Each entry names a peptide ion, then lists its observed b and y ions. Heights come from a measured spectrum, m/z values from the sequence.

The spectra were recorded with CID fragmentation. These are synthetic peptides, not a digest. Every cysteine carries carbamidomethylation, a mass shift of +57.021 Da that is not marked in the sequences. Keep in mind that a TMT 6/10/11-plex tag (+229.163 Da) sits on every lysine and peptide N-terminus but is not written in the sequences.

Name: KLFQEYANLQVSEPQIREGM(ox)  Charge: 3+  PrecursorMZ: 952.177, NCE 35
352.117 10 y_3
423.711 30 y_7^2
488.232 40 y_8^2
508.218 70 y_4
552.845 120 b_5^2
587.428 20 b_1
621.302 30 y_5
634.376 200 b_6^2
669.895 160 b_7^2
700.512 20 b_2
701.853 10 y_12^2
726.916 739 b_8^2
749.361 20 y_6
783.458 689 b_9^2
794.393 10 y_14^2
846.414 669 y_7
847.581 869 b_3
875.925 30 y_15^2
897.022 999 b_11^2
940.446 70 y_16^2
975.456 120 y_8
1005.059 559 b_13^2
1053.585 20 b_14^2
1062.488 509 y_9
1104.682 50 b_5
1117.615 60 b_15^2
1161.557 270 y_10
1174.157 120 b_16^2
1252.207 50 b_17^2
1267.745 50 b_6
1289.615 120 y_11
1316.729 30 b_18^2
1338.782 80 b_7
1345.239 40 b_19^2
1402.699 40 y_12
1452.825 50 b_8
1516.742 40 y_13
1565.909 50 b_9
1587.780 10 y_14
1693.968 10 b_10

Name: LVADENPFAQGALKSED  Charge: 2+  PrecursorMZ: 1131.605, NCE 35
343.254 57 b_1
442.323 113 b_2
513.360 94 b_3
628.387 452 b_4
707.377 75 y_4
757.429 113 b_5
820.461 38 y_5
871.472 207 b_6
875.428 19 y_14^2
891.498 57 y_6
910.947 57 y_15^2
948.520 189 y_7
957.048 283 b_14^2
960.481 75 y_16^2
968.525 38 b_7
1000.565 170 b_15^2
1065.086 999 b_16^2
1076.578 113 y_8
1115.593 94 b_8
1147.616 75 y_9
1186.631 57 b_9
1294.684 38 y_10
1314.689 57 b_10
1371.711 19 b_11
1391.737 151 y_11
1442.748 57 b_12
1505.780 75 y_12
1555.832 57 b_13
1634.822 245 y_13
1749.849 75 y_14
1820.886 57 y_15
1919.955 38 y_16

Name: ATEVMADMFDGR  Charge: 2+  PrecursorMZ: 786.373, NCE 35
232.140 200 y_2
301.207 80 b_1
347.167 10 y_3
402.255 60 b_2
494.236 10 y_4
531.298 250 b_3
625.276 889 y_5
630.366 240 b_4
740.303 60 y_6
761.406 180 b_5
811.340 70 y_7
832.444 110 b_6
942.381 130 y_8
947.471 999 b_7
1041.449 170 y_9
1078.511 100 b_8
1170.492 50 y_10
1225.579 50 b_9
1271.539 130 y_11
1340.606 529 b_10
1397.628 40 b_11

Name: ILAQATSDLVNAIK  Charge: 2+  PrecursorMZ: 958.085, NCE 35
343.254 380 b_1
376.276 659 y_1
456.338 519 b_2
489.360 330 y_2
527.375 559 b_3
544.829 100 y_8^2
560.397 270 y_3
655.434 779 b_4
674.440 709 y_4
726.471 579 b_5
773.508 360 y_5
827.519 350 b_6
886.592 909 y_6
914.551 140 b_7
1001.619 230 y_7
1029.578 999 b_8
1088.651 420 y_8
1142.662 430 b_9
1189.699 689 y_9
1241.730 519 b_10
1260.736 669 y_10
1355.773 240 b_11
1388.795 370 y_11
1426.810 360 b_12
1459.832 509 y_12
1539.894 470 b_13
1572.916 519 y_13

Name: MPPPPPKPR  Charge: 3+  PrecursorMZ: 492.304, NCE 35
175.119 60 y_1
272.172 40 y_2
361.211 589 b_1
363.745 20 y_4^2
412.271 80 y_5^2
458.263 150 b_2
460.798 509 y_6^2
509.324 250 y_7^2
555.316 10 b_3
557.850 999 y_8^2
602.370 140 b_7^2
629.430 20 y_3
650.896 270 b_8^2
652.369 10 b_4
726.482 110 y_4
823.535 110 y_5
920.588 110 y_6
1017.641 20 y_7

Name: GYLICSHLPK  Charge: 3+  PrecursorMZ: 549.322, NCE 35
362.239 20 y_4^2
376.276 50 y_1
405.755 10 y_5^2
473.328 999 y_2
485.771 20 y_6^2
530.776 500 b_7^2
563.339 20 b_3
586.413 110 y_3
587.318 649 b_8^2
676.423 50 b_4
680.386 10 y_9^2
723.471 10 y_4
836.454 40 b_5
923.486 80 b_6

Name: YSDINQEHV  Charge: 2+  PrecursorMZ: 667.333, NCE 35
255.145 200 y_2
256.627 20 y_4^2
384.188 40 y_3
393.234 40 b_1
480.266 20 b_2
512.246 20 y_4
595.292 999 b_3
608.793 939 b_8^2
626.289 50 y_5
708.377 160 b_4
739.373 250 y_6
822.419 160 b_5
941.432 30 y_8
950.478 260 b_6
1079.521 939 b_7

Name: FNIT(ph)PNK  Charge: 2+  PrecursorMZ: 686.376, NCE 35
376.276 80 y_1
377.239 90 b_1
490.319 20 y_2
491.282 120 b_2
587.371 999 y_3
604.366 100 b_3
768.385 10 y_4
785.380 30 b_4
881.469 20 y_5
882.432 10 b_5
995.512 20 y_6
996.475 30 b_6

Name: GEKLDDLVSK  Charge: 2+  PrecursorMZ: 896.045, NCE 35
376.276 100 y_1
416.234 40 b_2
463.308 280 y_2
501.305 60 b_5^2
558.819 160 b_6^2
562.376 100 y_3
615.361 50 b_7^2
664.895 60 b_8^2
675.460 889 y_4
688.432 210 y_8^2
708.411 10 b_9^2
752.953 50 y_9^2
773.492 160 b_3
790.487 619 y_5
886.576 170 b_4
905.514 60 y_6
1001.603 729 b_5
1018.598 100 y_7
1116.630 999 b_6
1229.714 120 b_7
1328.783 200 b_8
1375.856 50 y_8
1415.815 40 b_9

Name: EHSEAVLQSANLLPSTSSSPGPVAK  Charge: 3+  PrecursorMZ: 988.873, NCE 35
376.276 48 y_1
392.195 36 b_5^2
399.258 36 y_6^2
441.730 48 b_6^2
447.313 48 y_2
496.272 24 b_2
498.272 36 b_7^2
529.806 24 y_9^2
562.301 48 b_8^2
605.817 48 b_9^2
641.335 36 b_10^2
643.434 83 y_4
672.372 178 y_12^2
698.357 262 b_11^2
700.456 71 y_5
712.346 24 b_4
728.914 95 y_13^2
754.899 999 b_12^2
783.383 48 b_5
785.456 12 y_14^2
797.508 761 y_6
811.441 333 b_13^2
842.478 12 y_15^2
859.967 24 b_14^2
882.452 167 b_6
884.540 155 y_7
903.483 24 b_15^2
954.007 24 b_16^2
971.572 83 y_8
995.536 107 b_7
997.523 36 b_17^2
1041.039 24 b_18^2
1042.083 48 y_19^2
1058.604 143 y_9
1084.555 309 b_19^2
1123.594 119 b_8
1159.652 36 y_10
1161.592 59 b_21^2
1210.627 24 b_9
1246.684 36 y_11
1259.653 59 b_23^2
1281.664 36 b_10
1295.172 71 b_24^2
1343.737 951 y_12
1395.707 24 b_11
1456.821 83 y_13
1508.791 59 b_12
1621.875 250 b_13

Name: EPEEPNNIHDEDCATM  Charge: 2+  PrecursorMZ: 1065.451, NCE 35
359.213 243 b_1
456.266 14 b_2
482.174 29 y_4
585.308 300 b_3
597.201 14 y_5
645.320 143 b_9^2
702.833 328 b_10^2
714.351 642 b_4
726.243 43 y_6
767.355 385 b_11^2
773.301 14 y_13^2
811.404 128 b_5
824.868 871 b_12^2
837.822 29 y_14^2
841.270 100 y_7
886.349 100 y_15^2
904.883 542 b_13^2
925.446 114 b_6
940.402 714 b_14^2
978.329 699 y_8
990.926 514 b_15^2
1039.489 371 b_7
1091.413 86 y_9
1152.573 999 b_8
1205.456 43 y_10
1289.632 457 b_9
1319.499 43 y_11
1404.659 200 b_10
1416.552 328 y_12
1533.702 43 b_11
1545.594 71 y_13
1648.729 100 b_12
1771.690 228 y_15

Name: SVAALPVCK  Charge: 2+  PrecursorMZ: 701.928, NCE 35
317.202 80 b_1
366.717 10 y_4^2
376.276 150 y_1
416.271 120 b_2
458.778 40 y_6^2
487.308 210 b_3
536.306 130 y_2
558.345 490 b_4
635.375 30 y_3
671.429 999 b_5
732.428 939 y_4
768.482 20 b_6
845.512 220 y_5
867.550 50 b_7
916.549 110 y_6
987.586 180 y_7
1027.581 50 b_8
1086.654 70 y_8